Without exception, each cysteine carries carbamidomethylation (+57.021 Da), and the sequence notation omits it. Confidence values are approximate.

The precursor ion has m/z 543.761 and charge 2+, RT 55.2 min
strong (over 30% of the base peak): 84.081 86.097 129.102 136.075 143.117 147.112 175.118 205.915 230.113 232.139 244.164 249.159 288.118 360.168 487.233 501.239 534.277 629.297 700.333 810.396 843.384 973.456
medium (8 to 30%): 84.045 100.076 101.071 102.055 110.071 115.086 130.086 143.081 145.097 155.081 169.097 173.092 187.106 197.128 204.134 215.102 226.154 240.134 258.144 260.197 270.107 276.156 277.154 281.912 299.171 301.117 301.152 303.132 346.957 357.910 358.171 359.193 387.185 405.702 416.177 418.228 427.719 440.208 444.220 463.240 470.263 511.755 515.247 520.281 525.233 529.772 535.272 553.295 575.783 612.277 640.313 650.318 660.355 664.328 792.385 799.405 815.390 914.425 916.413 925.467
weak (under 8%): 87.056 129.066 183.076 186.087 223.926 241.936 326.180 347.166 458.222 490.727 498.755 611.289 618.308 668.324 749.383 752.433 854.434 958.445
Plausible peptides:
#1 ATDVAQGPN[+0.9840]GR (99%)
Elemental formula: C43H71N15O18
Calculated monoisotopic mass: 1085.5102 Da
Bonds covered: 9 of 10
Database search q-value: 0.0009
Order not shown by the fragments: A1-T2
Ion assignments:
  700.333 y7+
  501.239 y5+
  232.139 y2+
  288.118 b3+
  629.297 y6+
  175.118 y1+
  270.107 b3-H2O+
  173.092 b2+
  359.193 a4+
  155.081 b2-H2O+
  914.425 y9+
  84.045 Q-NH3 immonium
  444.220 y4+
  145.097 a2+
  101.071 Q immonium
  799.405 y8+
  387.185 b4+
  612.277 y6-NH3+
  440.208 b5-H2O+
  347.166 y3+
  458.222 b5+

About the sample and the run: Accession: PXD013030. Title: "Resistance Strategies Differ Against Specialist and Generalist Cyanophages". Conditions of this sample: organism: Synechococcus; treatment: cyanophage infection. The proteins had been digested by trypsin. Note that the data were acquired on Q Exactive with HCD fragmentation.